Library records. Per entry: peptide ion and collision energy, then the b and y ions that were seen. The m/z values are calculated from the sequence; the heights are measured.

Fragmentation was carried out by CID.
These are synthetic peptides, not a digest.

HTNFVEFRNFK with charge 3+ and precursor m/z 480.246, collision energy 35
239.11 : 7 b2
294.18 : 7 y2
356.20 : 100 y5²⁺
408.22 : 4 y3
470.26 : 14 y7²⁺
500.23 : 18 b4
543.79 : 7 y8²⁺
564.33 : 7 y4
599.29 : 4 b5
600.81 : 21 y9²⁺
646.81 : 29 b10²⁺
651.34 : 54 y10²⁺
711.39 : 11 y5
728.34 : 18 b6
840.44 : 14 y6

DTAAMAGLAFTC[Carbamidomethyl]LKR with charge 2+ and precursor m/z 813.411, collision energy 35
288.12 : 5 b3
303.21 : 2 y2
359.16 : 11 b4
416.30 : 4 y3
448.24 : 2 y7²⁺
490.20 : 7 b5
504.79 : 1 y8²⁺
533.30 : 4 y9²⁺
561.23 : 7 b6
568.82 : 12 y10²⁺
576.33 : 13 y4
618.26 : 11 b7
634.34 : 13 y11²⁺
669.85 : 13 y12²⁺
677.38 : 29 y5
705.37 : 20 y13²⁺
726.35 : 2 b14²⁺
731.34 : 10 b8
755.90 : 34 y14²⁺
802.38 : 4 b9
824.44 : 53 y6
895.48 : 99 y7
949.44 : 4 b10
1008.57 : 27 y8
1050.49 : 3 b11
1065.59 : 100 y9
1136.62 : 69 y10
1267.66 : 23 y11
1323.61 : 2 b13
1338.70 : 5 y12
1409.74 : 1 y13
1451.70 : 3 b14

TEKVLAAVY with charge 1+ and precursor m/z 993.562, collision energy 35
458.26 : 5 b4
571.34 : 6 b5
642.38 : 14 b6
713.42 : 29 b7
763.47 : 3 y7
812.49 : 100 b8

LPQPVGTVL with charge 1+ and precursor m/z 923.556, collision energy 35
339.20 : 5 b3
389.24 : 1 y4
436.26 : 18 b4
535.32 : 20 b5
585.36 : 100 y6
592.35 : 10 b6
693.39 : 16 b7
713.42 : 18 y7
792.46 : 72 b8
810.47 : 19 y8

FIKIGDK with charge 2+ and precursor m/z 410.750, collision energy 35
147.11 : 6 y1
261.16 : 14 b2
262.14 : 2 y2
280.67 : 2 y5²⁺
319.16 : 8 y3
337.70 : 4 b6²⁺
389.25 : 2 b3
432.25 : 25 y4
502.34 : 5 b4
559.36 : 1 b5
560.34 : 100 y5
673.42 : 9 y6
674.39 : 20 b6

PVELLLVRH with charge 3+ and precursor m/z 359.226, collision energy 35
156.08 : 27 y1
156.59 : 3 y2²⁺
197.13 : 18 b2
206.13 : 15 y3²⁺
262.67 : 42 y4²⁺
312.18 : 25 y2
319.21 : 9 y5²⁺
326.17 : 11 b3
375.75 : 6 y6²⁺
411.25 : 100 y3
439.26 : 52 b4
440.27 : 66 y7²⁺
460.80 : 44 b8²⁺
489.81 : 46 y8²⁺
524.33 : 56 y4
552.34 : 54 b5
637.41 : 7 y5
665.42 : 12 b6
750.50 : 1 y6

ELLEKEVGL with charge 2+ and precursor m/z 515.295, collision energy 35
189.12 : 53 y2
243.13 : 42 b2
288.19 : 13 y3
356.22 : 7 b3
394.23 : 48 y7²⁺
417.23 : 7 y4
449.75 : 37 b8²⁺
450.77 : 8 y8²⁺
485.26 : 7 b4
545.33 : 100 y5
674.37 : 71 y6
742.40 : 3 b6
787.46 : 48 y7
841.47 : 20 b7
898.49 : 10 b8

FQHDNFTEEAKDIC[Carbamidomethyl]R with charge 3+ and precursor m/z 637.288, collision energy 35
276.13 : 6 b2
346.18 : 2 y5²⁺
381.70 : 7 y6²⁺
395.17 : 1 b6²⁺
413.19 : 3 b3
446.22 : 2 y7²⁺
448.23 : 7 y3
510.74 : 1 y8²⁺
528.22 : 2 b4
561.27 : 3 y9²⁺
563.26 : 12 y4
574.74 : 1 b9²⁺
610.25 : 1 b10²⁺
691.36 : 10 y5
731.82 : 4 b12²⁺
749.34 : 25 y12²⁺
762.39 : 4 y6
788.36 : 4 b13²⁺
789.33 : 2 b6
817.86 : 100 y13²⁺
890.38 : 1 b7
891.44 : 2 y7
1019.42 : 1 b8
1020.48 : 2 y8
1148.46 : 2 b9
1219.50 : 2 b10

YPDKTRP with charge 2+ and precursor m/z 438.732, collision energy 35
251.16 : 3 y4²⁺
261.12 : 8 b2
272.17 : 8 y2
308.67 : 13 y5²⁺
357.20 : 100 y6²⁺
373.22 : 18 y3
376.15 : 13 b3
501.31 : 28 y4
504.25 : 6 b4
605.29 : 2 b5
616.34 : 36 y5
713.39 : 13 y6